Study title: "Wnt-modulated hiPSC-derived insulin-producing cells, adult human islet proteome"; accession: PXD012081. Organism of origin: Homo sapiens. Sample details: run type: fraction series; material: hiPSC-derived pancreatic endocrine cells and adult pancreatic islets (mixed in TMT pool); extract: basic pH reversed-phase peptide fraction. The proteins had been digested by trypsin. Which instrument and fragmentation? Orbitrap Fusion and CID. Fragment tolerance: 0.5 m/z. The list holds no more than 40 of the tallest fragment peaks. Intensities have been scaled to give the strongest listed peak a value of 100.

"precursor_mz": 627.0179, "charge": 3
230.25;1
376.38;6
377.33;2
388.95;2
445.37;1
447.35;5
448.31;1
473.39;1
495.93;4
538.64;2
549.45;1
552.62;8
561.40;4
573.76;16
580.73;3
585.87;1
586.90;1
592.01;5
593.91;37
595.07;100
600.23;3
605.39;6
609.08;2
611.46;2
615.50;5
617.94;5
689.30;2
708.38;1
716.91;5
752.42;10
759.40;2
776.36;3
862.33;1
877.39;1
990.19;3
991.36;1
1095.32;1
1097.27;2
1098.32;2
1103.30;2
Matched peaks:
y1: 376.38
y2: 447.35
y3: 561.40
y5: 776.36
y5++: 388.95
b8++: 495.93
b9++: 552.62
b12++: 716.91
b13++: 752.42
y9-H2O++: 573.76
y1 isotope: 377.33
y2 isotope: 448.31
Leading candidate: [+229.1629]-VLGESM[+15.9949]AGISQNAK[+229.1629] (very high)
Modifications: a TMT 6/10/11-plex tag on the N-terminus, oxidation on M6 and a TMT 6/10/11-plex tag on K14
Formula: C74[13C]8H141N19[15N]2O26S
Theoretical neutral mass: 1878.0286 Da
Precursor error: +1.7 ppm
Share of listed intensity explained: 25%
Source protein: Talin-2 (TLN2, Q9Y4G6)
Position in protein: 1404-1417
Species: Homo sapiens
Neutral mass: 1878.032 Da
Order taken from the database: V1-G8, S10-Q11